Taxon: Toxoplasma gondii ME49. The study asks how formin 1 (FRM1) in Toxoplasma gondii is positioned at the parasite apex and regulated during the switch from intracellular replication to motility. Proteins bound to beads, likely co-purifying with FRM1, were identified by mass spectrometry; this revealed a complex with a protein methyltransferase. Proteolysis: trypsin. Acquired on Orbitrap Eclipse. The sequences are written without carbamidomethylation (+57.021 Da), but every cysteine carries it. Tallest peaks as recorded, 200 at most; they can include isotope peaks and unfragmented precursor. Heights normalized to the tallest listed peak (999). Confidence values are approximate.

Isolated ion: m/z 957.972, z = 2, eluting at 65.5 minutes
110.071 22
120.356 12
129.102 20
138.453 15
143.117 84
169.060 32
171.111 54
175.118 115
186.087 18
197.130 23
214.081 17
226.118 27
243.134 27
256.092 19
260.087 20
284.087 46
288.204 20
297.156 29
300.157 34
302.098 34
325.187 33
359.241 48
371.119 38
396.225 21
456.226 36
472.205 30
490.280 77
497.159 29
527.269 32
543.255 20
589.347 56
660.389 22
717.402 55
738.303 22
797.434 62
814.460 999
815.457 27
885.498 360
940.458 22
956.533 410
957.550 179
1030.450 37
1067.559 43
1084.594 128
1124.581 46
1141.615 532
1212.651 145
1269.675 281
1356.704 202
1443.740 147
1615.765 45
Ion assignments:
175.118: y1
288.204: y2
359.241: y3
490.280: y4
589.347: y5
660.389: y6
717.402: y7
814.460: y8
885.498: y9
1084.594: y11
1141.615: y12
1212.651: y13
1269.675: y14
1356.704: y15
1443.740: y16
171.111: b2
300.157: b3
472.205: b5
1030.450: b12
797.434: y8-NH3
1067.559: y11-NH3
1124.581: y12-NH3
143.117: a2
186.087: int(GQ)
226.118: int(APG)
243.134: int(LE)
260.087: int(GDS)
284.087: int(EGD-H2O)
297.156: int(AAPG)
302.098: int(EGD)
325.187: int(PGAV)
456.226: int(PGAVM)
527.269: int(PGAVMA)
815.457: y8 13C
Top candidate: GLEGDSSGAGQAAPGAVMALR - secure
Modifications: none; Elemental formula: C78H131N25O29S; Monoisotopic mass: 1913.9265 Da; Backbone bonds with an ion: 17 of 20; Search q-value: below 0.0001; Residues the ladder does not order: G1-L2, G4-D5, Q11-A12